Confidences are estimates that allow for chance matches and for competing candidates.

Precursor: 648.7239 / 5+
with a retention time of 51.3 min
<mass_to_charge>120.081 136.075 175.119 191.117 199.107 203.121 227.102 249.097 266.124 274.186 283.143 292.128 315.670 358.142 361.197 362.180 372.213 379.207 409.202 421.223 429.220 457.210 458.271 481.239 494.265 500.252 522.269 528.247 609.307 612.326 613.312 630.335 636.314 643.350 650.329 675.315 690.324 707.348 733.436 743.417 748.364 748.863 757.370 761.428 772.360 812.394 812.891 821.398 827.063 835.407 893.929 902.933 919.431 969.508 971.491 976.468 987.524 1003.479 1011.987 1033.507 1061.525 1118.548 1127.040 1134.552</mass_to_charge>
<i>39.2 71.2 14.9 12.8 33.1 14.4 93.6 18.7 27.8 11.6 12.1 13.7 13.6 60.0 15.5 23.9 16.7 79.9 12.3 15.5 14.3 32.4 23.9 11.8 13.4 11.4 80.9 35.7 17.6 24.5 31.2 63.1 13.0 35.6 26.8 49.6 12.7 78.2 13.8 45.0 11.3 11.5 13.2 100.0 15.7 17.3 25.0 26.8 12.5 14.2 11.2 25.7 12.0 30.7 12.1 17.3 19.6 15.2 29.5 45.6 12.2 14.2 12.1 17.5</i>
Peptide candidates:
1. QHLPATLPEMVAFYQELHTPTQGQTM[+15.9949]VR, 99%
Theoretical neutral mass: 3238.5903 Da
Share of listed intensity explained: 90%
From protein: UNC5C-like protein (UNC5CL, Q8IV45)
Position in protein: 67-94
Observed mass: 3238.583 Da
Identified fragments:
* 761.428 = b7+
* 227.102 = PE internal
* 522.269 = y4+
* 379.207 = b3+
* 707.348 = y6+
* 136.075 = imm Y
* 630.335 = b6-H2O+
* 358.142 = PEM internal
* 675.315 = PEMVAF internal
* 1033.507 = y9+
* 743.417 = b7-H2O+
* 120.081 = imm F
* 528.247 = PEMVA internal
* 643.350 = y6-CH4SO+
* 199.107 = TP internal
* 457.210 = PEMV internal
* 969.508 = b9-H2O+
* 1011.987 = y17++
* 266.124 = b2+
* 650.329 = y5+
* 821.398 = y14++
* 902.933 = y15++
* 812.891 = y14-NH3++
* 458.271 = y4-CH4SO+
* 362.180 = b3-NH3+
* 987.524 = b9+
* 249.097 = b2-NH3+
* 1134.552 = y10+
* 976.468 = y16++
* 812.394 = y14-H2O++
* 372.213 = b7-H2O++
* 361.197 = b3-H2O+
* 421.223 = y3+
* 1003.479 = y17-NH3++
* 175.119 = y1+
* 835.407 = y7+
* 733.436 = a7+
* 292.128 = YQ internal
* 315.670 = b6-H2O++
* 494.265 = b9++
* 757.370 = y13++
* 636.314 = y11++
* 690.324 = y6-NH3+
* 827.063 = y21+++
* 409.202 = y7-H2O++
* 1061.525 = y18++
* 1127.040 = y19++
* 919.431 = y8-NH3+
* 481.239 = ELHT internal
* 274.186 = y2+
* 748.863 = y13-NH3++
* 748.364 = y13-H2O++
* 893.929 = y15-H2O++

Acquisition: Sample: Homo sapiens. Digestion was done with trypsin. Fragmentation was done with HCD.